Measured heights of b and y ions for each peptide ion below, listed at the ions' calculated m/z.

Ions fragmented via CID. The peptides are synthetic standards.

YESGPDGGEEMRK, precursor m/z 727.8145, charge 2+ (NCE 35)
1. 293.113 = 70 = b2+
2. 303.214 = 10 = y2+
3. 380.145 = 20 = b3+
4. 403.695 = 30 = y7++
5. 434.254 = 70 = y3+
6. 437.167 = 20 = b4+
7. 509.735 = 90 = y9++
8. 538.245 = 160 = y10++
9. 563.297 = 80 = y4+
10. 581.761 = 999 = y11++
11. 646.283 = 90 = y12++
12. 649.246 = 180 = b6+
13. 654.762 = 30 = b12++
14. 692.340 = 40 = y5+
15. 706.268 = 50 = b7+
16. 749.361 = 50 = y6+
17. 806.383 = 589 = y7+
18. 892.332 = 10 = b9+
19. 921.409 = 40 = y8+
20. 1018.462 = 140 = y9+
21. 1021.375 = 30 = b10+
22. 1075.484 = 80 = y10+
23. 1162.516 = 160 = y11+
24. 1308.516 = 20 = b12+

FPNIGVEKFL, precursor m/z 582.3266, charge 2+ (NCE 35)
1. 245.128 = 140 = b2+
2. 279.170 = 340 = y2+
3. 359.171 = 140 = b3+
4. 403.245 = 30 = y7++
5. 407.265 = 180 = y3+
6. 443.245 = 150 = b8++
7. 460.266 = 70 = y8++
8. 472.255 = 420 = b4+
9. 508.792 = 949 = y9++
10. 516.779 = 769 = b9++
11. 529.277 = 70 = b5+
12. 536.308 = 230 = y4+
13. 628.345 = 200 = b6+
14. 635.376 = 110 = y5+
15. 692.398 = 999 = y6+
16. 757.388 = 250 = b7+
17. 805.482 = 230 = y7+
18. 885.483 = 659 = b8+
19. 919.525 = 410 = y8+
20. 1016.578 = 120 = y9+
21. 1032.551 = 80 = b9+

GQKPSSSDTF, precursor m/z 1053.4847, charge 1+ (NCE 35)
1. 498.267 = 10 = b5+
2. 556.225 = 30 = y5+
3. 585.299 = 30 = b6+
4. 672.331 = 20 = b7+
5. 740.310 = 999 = y7+
6. 787.358 = 290 = b8+
7. 868.405 = 320 = y8+
8. 888.406 = 150 = b9+

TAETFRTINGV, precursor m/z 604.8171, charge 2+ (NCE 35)
1. 173.092 = 66 = b2+
2. 289.151 = 250 = y3+
3. 302.135 = 131 = b3+
4. 330.195 = 13 = y6++
5. 353.680 = 13 = b6++
6. 402.235 = 53 = y4+
7. 403.182 = 197 = b4+
8. 404.203 = 53 = b7++
9. 454.253 = 13 = y8++
10. 460.745 = 184 = b8++
11. 503.282 = 263 = y5+
12. 517.767 = 329 = b9++
13. 518.775 = 526 = y9++
14. 546.278 = 789 = b10++
15. 550.251 = 158 = b5+
16. 554.293 = 118 = y10++
17. 659.383 = 289 = y6+
18. 706.352 = 276 = b6+
19. 806.452 = 355 = y7+
20. 807.400 = 329 = b7+
21. 907.500 = 460 = y8+
22. 920.484 = 999 = b8+
23. 1034.526 = 171 = b9+
24. 1036.542 = 342 = y9+
25. 1091.548 = 39 = b10+

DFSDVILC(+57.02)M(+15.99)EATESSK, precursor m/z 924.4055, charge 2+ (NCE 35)
1. 321.177 = 120 = y3+
2. 350.135 = 30 = b3+
3. 449.695 = 20 = y8++
4. 450.219 = 80 = y4+
5. 465.162 = 90 = b4+
6. 551.267 = 200 = y5+
7. 564.230 = 290 = b5+
8. 586.252 = 20 = y10++
9. 622.304 = 120 = y6+
10. 642.794 = 20 = y11++
11. 677.314 = 380 = b6+
12. 692.328 = 40 = y12++
13. 749.842 = 40 = y13++
14. 751.347 = 140 = y7+
15. 790.398 = 350 = b7+
16. 793.358 = 160 = y14++
17. 866.892 = 20 = y15++
18. 898.382 = 320 = y8+
19. 950.429 = 100 = b8+
20. 1058.413 = 759 = y9+
21. 1097.464 = 80 = b9+
22. 1171.497 = 999 = y10+
23. 1226.507 = 90 = b10+
24. 1284.581 = 519 = y11+
25. 1297.544 = 190 = b11+
26. 1383.649 = 70 = y12+
27. 1398.592 = 90 = b12+
28. 1498.676 = 40 = y13+
29. 1527.634 = 150 = b13+
30. 1585.708 = 10 = y14+
31. 1614.666 = 60 = b14+
32. 1701.698 = 30 = b15+

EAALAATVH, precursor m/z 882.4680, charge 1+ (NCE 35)
1. 255.145 = 69 = y2+
2. 272.124 = 69 = b3+
3. 356.193 = 310 = y3+
4. 385.208 = 103 = b4+
5. 427.230 = 207 = y4+
6. 456.245 = 207 = b5+
7. 498.267 = 413 = y5+
8. 527.282 = 379 = b6+
9. 611.351 = 344 = y6+
10. 628.330 = 482 = b7+
11. 682.388 = 413 = y7+
12. 727.398 = 999 = b8+
13. 753.425 = 172 = y8+

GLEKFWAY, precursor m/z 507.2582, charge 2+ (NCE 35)
1. 171.113 = 80 = b2+
2. 182.081 = 430 = y1+
3. 253.118 = 140 = y2+
4. 300.155 = 30 = b3+
5. 416.721 = 110 = b7++
6. 422.205 = 30 = y6++
7. 428.250 = 40 = b4+
8. 439.198 = 50 = y3+
9. 575.319 = 60 = b5+
10. 586.266 = 40 = y4+
11. 714.361 = 120 = y5+
12. 761.398 = 240 = b6+
13. 832.435 = 999 = b7+
14. 843.404 = 330 = y6+

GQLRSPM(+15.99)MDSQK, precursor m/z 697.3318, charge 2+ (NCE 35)
1. 362.203 = 624 = y3+
2. 455.272 = 250 = b4+
3. 542.305 = 125 = b5+
4. 560.250 = 125 = b10++
5. 624.279 = 125 = b11++
6. 917.433 = 125 = b8+
7. 1032.460 = 999 = b9+
8. 1119.492 = 125 = b10+
9. 1247.551 = 375 = b11+

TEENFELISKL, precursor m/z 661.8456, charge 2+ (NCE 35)
1. 231.098 = 256 = b2+
2. 260.197 = 207 = y2+
3. 347.229 = 743 = y3+
4. 360.140 = 85 = b3+
5. 425.258 = 73 = y7++
6. 460.313 = 475 = y4+
7. 474.183 = 207 = b4+
8. 482.279 = 37 = y8++
9. 546.800 = 110 = y9++
10. 573.397 = 402 = y5+
11. 596.298 = 597 = b10++
12. 611.322 = 122 = y10++
13. 621.251 = 317 = b5+
14. 702.440 = 219 = y6+
15. 750.294 = 231 = b6+
16. 849.508 = 146 = y7+
17. 863.378 = 256 = b7+
18. 963.551 = 244 = y8+
19. 976.462 = 999 = b8+
20. 1063.494 = 402 = b9+
21. 1092.594 = 743 = y9+
22. 1191.589 = 37 = b10+

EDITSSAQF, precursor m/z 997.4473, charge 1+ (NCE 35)
1. 294.145 = 50 = y2+
2. 358.161 = 20 = b3+
3. 365.182 = 10 = y3+
4. 452.214 = 40 = y4+
5. 459.209 = 50 = b4+
6. 539.246 = 190 = y5+
7. 546.241 = 70 = b5+
8. 633.273 = 160 = b6+
9. 640.294 = 230 = y6+
10. 704.310 = 529 = b7+
11. 753.378 = 90 = y7+
12. 832.368 = 999 = b8+